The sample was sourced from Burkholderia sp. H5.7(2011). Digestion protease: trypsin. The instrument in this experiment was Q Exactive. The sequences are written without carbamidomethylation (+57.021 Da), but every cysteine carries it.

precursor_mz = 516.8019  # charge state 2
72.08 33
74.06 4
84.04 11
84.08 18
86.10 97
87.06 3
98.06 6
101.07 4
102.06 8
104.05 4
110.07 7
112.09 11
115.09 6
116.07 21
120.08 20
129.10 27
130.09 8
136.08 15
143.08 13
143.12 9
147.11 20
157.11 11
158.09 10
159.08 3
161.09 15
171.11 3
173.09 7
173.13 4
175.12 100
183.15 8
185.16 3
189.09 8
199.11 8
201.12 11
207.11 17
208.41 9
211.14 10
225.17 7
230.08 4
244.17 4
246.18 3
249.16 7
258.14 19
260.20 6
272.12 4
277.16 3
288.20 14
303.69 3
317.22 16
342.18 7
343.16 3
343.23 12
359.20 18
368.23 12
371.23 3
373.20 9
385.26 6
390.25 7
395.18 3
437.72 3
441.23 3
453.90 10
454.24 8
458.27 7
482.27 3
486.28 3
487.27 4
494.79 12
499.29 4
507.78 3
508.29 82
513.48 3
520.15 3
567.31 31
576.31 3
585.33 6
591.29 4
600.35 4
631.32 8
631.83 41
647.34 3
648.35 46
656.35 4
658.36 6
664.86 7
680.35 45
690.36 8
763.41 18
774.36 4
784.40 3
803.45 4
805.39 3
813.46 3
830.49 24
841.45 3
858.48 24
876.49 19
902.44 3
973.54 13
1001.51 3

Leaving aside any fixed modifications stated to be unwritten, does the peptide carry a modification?
No, none.

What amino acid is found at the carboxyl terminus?
That is arginine (R).

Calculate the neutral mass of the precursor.
Neutral mass = 2 × (m/z − 1.00728) = 1031.589 Da.

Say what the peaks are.
y1 at 175.12, imm(L/I) at 86.10, precursor-NH3++ at 508.29, b5 at 648.35, b7 at 858.48, a7 at 830.49, y7 at 876.49, y6 at 763.41, imm(Y) at 136.08, y2 at 288.20, y3-NH3 at 368.23, imm(R-NH3) at 112.09, y1-H2O at 157.11, y1-NH3 at 158.09, b6++ at 373.20, b5-NH3 at 631.32, y3 at 385.26, y4 at 499.29, imm(T) at 74.06, y5 at 600.35, y4-NH3 at 482.27, imm(N) at 87.06, b7-NH3 at 841.45

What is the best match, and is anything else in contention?
RLYTNPLR [99%]